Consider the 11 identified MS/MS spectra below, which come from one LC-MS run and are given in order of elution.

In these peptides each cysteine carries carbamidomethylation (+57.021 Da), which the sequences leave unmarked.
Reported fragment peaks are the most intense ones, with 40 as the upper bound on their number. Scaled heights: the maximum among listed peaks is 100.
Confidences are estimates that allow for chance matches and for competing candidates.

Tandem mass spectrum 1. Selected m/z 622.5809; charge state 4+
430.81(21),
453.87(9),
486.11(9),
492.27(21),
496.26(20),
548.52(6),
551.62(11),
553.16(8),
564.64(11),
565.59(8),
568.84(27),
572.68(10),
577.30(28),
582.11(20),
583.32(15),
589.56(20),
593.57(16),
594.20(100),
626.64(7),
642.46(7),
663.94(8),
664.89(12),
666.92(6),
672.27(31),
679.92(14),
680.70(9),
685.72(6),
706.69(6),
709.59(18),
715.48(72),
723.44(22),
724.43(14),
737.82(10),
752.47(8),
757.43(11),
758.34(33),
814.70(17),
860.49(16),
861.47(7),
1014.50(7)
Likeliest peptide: DTKEGRIVDDKELKHNIASRY, probability 99%
Share of listed intensity explained: 41%
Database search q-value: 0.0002
Protein: Glutamate synthase [NADH] (glt1, Q9C102)
Fragment assignments: {"496.26": "y4", "723.44": "y6 +NI", "860.49": "y7 +H", "430.81": "y7++", "551.62": "y9++ +LK", "679.92": "y11++ +KE", "453.87": "y11+++", "737.82": "y12++ +D", "492.27": "y12+++", "672.27": "y17+++", "715.48": "y18+++ +E", "1014.50": "b9", "814.70": "b14++", "664.89": "b17+++ +HNI", "861.47": "y7 isotope"}

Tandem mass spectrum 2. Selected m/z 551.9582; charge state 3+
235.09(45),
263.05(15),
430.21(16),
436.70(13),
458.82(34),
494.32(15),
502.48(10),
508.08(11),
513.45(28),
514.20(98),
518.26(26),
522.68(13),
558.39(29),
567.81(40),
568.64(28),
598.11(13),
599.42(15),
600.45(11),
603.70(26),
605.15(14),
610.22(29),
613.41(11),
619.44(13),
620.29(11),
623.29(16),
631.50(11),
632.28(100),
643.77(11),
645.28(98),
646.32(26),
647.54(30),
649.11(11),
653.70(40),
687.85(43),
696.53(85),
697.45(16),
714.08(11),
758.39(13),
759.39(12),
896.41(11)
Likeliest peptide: DFEKVYNLSKRPTG, probability 99%
Share of listed intensity explained: 48%
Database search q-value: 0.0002
Protein: Putative thiosulfate sulfurtransferase, mitochondrial (SPAC4H3.07c, Q10215)
Fragment assignments: {"430.21": "y4", "558.39": "y5 +K", "645.28": "y6 +S", "758.39": "y7 +L", "436.70": "y8++ +N", "518.26": "y9++ +Y", "567.81": "y10++ +V", "632.28": "y11++ +K", "696.53": "y12++ +E", "263.05": "b2 +DF", "619.44": "b5 +EKV", "896.41": "b7 +YN", "235.09": "a2", "646.32": "y6 isotope"}

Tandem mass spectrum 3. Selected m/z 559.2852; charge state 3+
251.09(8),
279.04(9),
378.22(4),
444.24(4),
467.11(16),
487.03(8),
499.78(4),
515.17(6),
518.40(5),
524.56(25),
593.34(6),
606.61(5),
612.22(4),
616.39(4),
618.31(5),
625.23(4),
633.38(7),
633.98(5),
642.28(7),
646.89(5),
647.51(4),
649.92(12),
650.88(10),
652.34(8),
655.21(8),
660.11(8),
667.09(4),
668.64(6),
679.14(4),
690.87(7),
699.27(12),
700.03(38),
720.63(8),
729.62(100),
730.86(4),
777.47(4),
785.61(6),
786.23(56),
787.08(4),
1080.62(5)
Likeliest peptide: DYVNPKTDKPAPMIS, probability 90%
Share of listed intensity explained: 56%
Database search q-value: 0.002
Protein: Ribonucleoside-diphosphate reductase large chain (cdc22, P36602)
Fragment assignments: {"518.40": "y5", "649.92": "y12++", "279.04": "b2 +DY", "378.22": "b3 +V", "467.11": "b8++", "729.62": "b13++", "786.23": "b14++ +I", "524.56": "b14+++", "251.09": "a2", "699.27": "b6-H2O or y13++"}

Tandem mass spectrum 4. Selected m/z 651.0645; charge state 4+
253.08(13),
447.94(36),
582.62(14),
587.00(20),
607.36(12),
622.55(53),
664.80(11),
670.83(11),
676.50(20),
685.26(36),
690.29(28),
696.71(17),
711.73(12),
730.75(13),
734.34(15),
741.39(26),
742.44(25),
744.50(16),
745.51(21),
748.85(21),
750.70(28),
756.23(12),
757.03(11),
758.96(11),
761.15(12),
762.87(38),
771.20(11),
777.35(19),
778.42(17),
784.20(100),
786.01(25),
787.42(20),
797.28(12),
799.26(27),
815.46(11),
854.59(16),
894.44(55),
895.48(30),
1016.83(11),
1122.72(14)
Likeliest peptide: DHQERLTCQEAMAHPYFQVLK, probability 90%
Share of listed intensity explained: 42%
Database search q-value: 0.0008
Protein: Casein kinase II subunit alpha (cka1, P40231)
Fragment assignments: {"797.28": "y6", "894.44": "y7 +P", "447.94": "y7++", "784.20": "y19+++", "253.08": "b2 +DH", "685.26": "b11++", "750.70": "b12++ +M", "786.01": "b13++ +A", "854.59": "b14++ +H", "741.39": "b12-H2O++ or y18+++", "895.48": "y7 isotope"}

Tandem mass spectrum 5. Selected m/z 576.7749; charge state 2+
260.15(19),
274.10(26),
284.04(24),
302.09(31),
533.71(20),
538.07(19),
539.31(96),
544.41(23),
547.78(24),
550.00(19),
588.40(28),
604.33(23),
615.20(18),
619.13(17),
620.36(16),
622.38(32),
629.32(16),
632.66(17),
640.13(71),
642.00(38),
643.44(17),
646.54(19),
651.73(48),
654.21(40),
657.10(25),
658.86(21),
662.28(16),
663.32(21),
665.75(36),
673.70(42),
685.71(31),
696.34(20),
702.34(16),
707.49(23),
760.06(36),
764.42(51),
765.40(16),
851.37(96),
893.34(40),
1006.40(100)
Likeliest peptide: DWSGYRGAIQ, probability 99%
Share of listed intensity explained: 33%
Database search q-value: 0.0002
Protein: L-2-aminoadipate reductase (lys1, P40976)
Fragment assignments: {"260.15": "y2 +IQ", "544.41": "y5 +RGA", "707.49": "y6 +Y", "764.42": "y7 +G", "851.37": "y8 +S", "302.09": "b2 +DW", "893.34": "b8", "1006.40": "b9 +I", "284.04": "b2-H2O", "274.10": "a2"}

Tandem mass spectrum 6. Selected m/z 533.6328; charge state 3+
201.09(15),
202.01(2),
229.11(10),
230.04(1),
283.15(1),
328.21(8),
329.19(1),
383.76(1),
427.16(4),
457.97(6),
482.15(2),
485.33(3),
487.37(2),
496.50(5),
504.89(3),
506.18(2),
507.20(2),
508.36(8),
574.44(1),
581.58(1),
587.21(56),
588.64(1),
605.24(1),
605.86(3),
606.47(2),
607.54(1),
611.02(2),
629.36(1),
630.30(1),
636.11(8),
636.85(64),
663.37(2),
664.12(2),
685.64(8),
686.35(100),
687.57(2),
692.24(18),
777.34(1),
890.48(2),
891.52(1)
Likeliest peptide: DIVVFGRACALHIK, probability 90%
Share of listed intensity explained: 74%
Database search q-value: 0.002
Protein: Probable succinate dehydrogenase [ubiquinone] flavoprotein subunit, mitochondrial (sdh1, Q9UTJ7)
Fragment assignments: {"587.21": "y10++", "636.85": "y11++ +V", "686.35": "y12++ +V", "457.97": "y12+++", "229.11": "b2 +DI", "328.21": "b3 +V", "427.16": "b4 +V", "201.09": "a2"}

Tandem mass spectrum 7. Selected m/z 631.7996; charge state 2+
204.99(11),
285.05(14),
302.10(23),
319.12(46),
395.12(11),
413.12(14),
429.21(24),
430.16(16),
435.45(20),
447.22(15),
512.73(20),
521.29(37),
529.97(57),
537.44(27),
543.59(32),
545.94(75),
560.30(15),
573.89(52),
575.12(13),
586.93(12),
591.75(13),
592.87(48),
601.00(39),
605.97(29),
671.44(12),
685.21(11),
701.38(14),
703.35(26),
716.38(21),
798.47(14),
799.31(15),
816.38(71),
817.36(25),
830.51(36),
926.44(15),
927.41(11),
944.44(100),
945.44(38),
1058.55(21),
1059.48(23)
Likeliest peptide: DGPYNRIQNW, probability 99%
Share of listed intensity explained: 59%
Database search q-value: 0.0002
Protein: Probable pyruvate decarboxylase Pdc101 (pdc101, Q92345)
Fragment assignments: {"204.99": "y1 +W", "319.12": "y2 +N", "447.22": "y3 +Q", "560.30": "y4 +I", "716.38": "y5 +R", "830.51": "y6 +N", "545.94": "y8++ +PY", "703.35": "b6", "816.38": "b7 +I", "944.44": "b8 +Q", "1058.55": "b9 +N", "529.97": "b9++", "302.10": "y2-NH3", "429.21": "y3-H2O", "685.21": "b6-H2O", "798.47": "b7-H2O", "799.31": "b7-NH3", "926.44": "b8-H2O", "817.36": "b7 isotope", "945.44": "b8 isotope"}

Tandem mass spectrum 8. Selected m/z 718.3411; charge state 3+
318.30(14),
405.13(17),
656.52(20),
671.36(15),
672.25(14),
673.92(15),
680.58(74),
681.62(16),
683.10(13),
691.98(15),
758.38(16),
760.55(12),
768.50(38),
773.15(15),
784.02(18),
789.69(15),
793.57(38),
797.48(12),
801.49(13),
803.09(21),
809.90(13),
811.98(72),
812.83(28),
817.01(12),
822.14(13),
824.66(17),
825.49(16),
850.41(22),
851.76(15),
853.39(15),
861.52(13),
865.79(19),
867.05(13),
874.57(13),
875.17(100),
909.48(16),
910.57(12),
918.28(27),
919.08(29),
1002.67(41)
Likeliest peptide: DSTQVSPSGPISAKETYSPAM, probability 90%
Share of listed intensity explained: 38%
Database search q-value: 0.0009
Protein: Threonine synthase (thrc, Q42598)
Fragment assignments: {"318.30": "y3 +PAM", "405.13": "y4 +S", "768.50": "y15++", "811.98": "y16++ +S", "861.52": "y17++ +V", "793.57": "b16++", "875.17": "b17++ +Y", "1002.67": "b20++ +SPA", "909.48": "b18-H2O++ or y8-NH3"}

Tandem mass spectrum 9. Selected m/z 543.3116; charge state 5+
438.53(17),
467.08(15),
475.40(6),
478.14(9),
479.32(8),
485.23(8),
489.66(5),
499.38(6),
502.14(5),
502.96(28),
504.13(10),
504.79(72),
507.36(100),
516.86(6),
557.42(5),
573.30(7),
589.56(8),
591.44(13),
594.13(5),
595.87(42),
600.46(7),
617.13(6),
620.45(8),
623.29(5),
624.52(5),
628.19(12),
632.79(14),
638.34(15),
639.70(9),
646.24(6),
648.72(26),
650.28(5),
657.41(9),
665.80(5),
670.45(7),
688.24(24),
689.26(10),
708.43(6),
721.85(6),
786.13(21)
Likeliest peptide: DAKEEDIKTIQEIRPNLKLIKFA, probability 99%
Share of listed intensity explained: 18%
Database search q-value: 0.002
Protein: Long-chain-fatty-acid--CoA ligase 1 (lcf1, O60135)
Fragment assignments: {"478.14": "y4", "591.44": "y5 +L", "657.41": "y11++", "438.53": "y11+++", "638.34": "y16+++", "573.30": "b5", "688.24": "b6 +D", "689.26": "b6 isotope"}

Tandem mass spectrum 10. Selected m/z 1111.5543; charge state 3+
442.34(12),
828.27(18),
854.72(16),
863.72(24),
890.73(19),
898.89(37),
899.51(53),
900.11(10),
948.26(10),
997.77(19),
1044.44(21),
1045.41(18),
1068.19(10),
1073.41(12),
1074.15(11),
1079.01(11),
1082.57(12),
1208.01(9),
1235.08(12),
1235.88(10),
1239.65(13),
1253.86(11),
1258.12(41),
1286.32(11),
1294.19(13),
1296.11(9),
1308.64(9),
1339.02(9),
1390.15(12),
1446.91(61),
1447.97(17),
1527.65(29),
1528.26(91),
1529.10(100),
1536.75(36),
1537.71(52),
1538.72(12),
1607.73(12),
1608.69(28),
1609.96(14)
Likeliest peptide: DEVEFSHLSKLNLAAAAPVTVDSYGYIYPY, probability 90%
Share of listed intensity explained: 27%
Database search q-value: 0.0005
Protein: Eukaryotic translation initiation factor 3 subunit D (moe1, O94236)
Fragment assignments: {"442.34": "y3 +YPY", "1239.65": "y10", "1536.75": "y13 +PVT", "1607.73": "y14 +A", "1073.41": "y29+++", "1044.44": "b9", "828.27": "b15++", "863.72": "b16++ +A", "898.89": "b17++ +A", "1308.64": "b25++", "1390.15": "b26++ +Y", "1527.65": "b28++ +IY", "854.72": "b16-H2O++"}

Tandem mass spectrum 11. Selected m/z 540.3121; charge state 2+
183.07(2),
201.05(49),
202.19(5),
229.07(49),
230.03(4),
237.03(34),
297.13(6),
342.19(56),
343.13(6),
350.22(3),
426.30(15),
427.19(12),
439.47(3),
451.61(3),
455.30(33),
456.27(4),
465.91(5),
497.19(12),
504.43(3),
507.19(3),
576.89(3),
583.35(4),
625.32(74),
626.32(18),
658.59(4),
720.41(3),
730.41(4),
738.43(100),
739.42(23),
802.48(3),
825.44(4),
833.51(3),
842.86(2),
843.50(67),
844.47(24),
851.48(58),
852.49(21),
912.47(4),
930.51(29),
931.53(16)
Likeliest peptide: DLLLKFISM, probability 99%
Share of listed intensity explained: 92%
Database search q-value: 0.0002
Protein: Extragenic suppressor of kinetochore protein 1 (ekc1, O74511)
Fragment assignments: {"237.03": "y2 +SM", "350.22": "y3 +I", "497.19": "y4 +F", "625.32": "y5 +K", "738.43": "y6 +L", "851.48": "y7 +L", "426.30": "y7++", "229.07": "b2 +DL", "342.19": "b3 +L", "455.30": "b4 +L", "583.35": "b5 +K", "730.41": "b6 +F", "843.50": "b7 +I", "930.51": "b8 +S", "720.41": "y6-H2O", "833.51": "y7-H2O", "825.44": "b7-H2O", "912.47": "b8-H2O", "201.05": "a2", "456.27": "b4 isotope", "626.32": "y5 isotope", "739.42": "y6 isotope", "844.47": "b7 isotope", "852.49": "y7 isotope", "931.53": "b8 isotope"}

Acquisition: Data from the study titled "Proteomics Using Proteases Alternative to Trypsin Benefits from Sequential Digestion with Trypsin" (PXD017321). This one is from Schizosaccharomyces pombe OY26. Recorded for this sample: strain: oy26; material: whole cell lysate; extract: in-gel digest with AspN. The protein sample was treated with Asp-N for digestion. Mass spectrometer LTQ Orbitrap Elite, fragmentation CID. Low-resolution MS/MS; allow 0.5 m/z on fragment masses.